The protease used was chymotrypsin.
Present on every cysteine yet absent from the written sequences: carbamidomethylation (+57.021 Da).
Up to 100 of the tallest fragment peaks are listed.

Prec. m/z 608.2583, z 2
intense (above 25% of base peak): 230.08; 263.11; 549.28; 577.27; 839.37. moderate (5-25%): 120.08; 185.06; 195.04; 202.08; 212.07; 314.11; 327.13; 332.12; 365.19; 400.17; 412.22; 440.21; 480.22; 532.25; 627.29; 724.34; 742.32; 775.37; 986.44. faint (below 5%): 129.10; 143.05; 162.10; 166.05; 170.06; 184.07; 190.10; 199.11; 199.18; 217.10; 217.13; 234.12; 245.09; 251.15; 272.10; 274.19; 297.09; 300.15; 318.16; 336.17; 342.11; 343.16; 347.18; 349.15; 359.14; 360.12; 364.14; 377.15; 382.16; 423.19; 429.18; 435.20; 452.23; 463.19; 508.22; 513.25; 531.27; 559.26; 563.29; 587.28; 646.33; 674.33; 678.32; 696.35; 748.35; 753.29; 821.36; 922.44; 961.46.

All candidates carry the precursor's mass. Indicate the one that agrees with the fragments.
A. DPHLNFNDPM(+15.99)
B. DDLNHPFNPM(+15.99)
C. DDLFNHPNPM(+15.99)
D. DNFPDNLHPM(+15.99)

Which one? D, DNFPDNLHPM(+15.99). How many b and y ions match? 5 for A, 4 for B, 5 for C and 10 for D.

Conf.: 0.99
Annotation:
ion	m/z
immonium F	120.08
y1	166.05
y2-CH4SO	199.11
a2	202.08
b2-H2O	212.07
b2	230.08
y2-H2O	245.09
internal LH	251.15
y2	263.11
internal PDN	327.13
y3-CH4SO	336.17
internal DNL	343.16
a3	349.15
b3-H2O	359.14
b3-NH3	360.12
internal NLH	365.19
b3	377.15
y3-H2O	382.16
y3	400.17
internal PDNL	440.21
internal DNLH	480.22
y4	513.25
y5-CH4SO	563.29
internal PDNLH	577.27
y5	627.29
internal PDNLHP	674.33
y6-CH4SO	678.32
y6	742.32
y7-CH4SO	775.37
y7-H2O	821.36
y7	839.37
y8-CH4SO	922.44
y8	986.44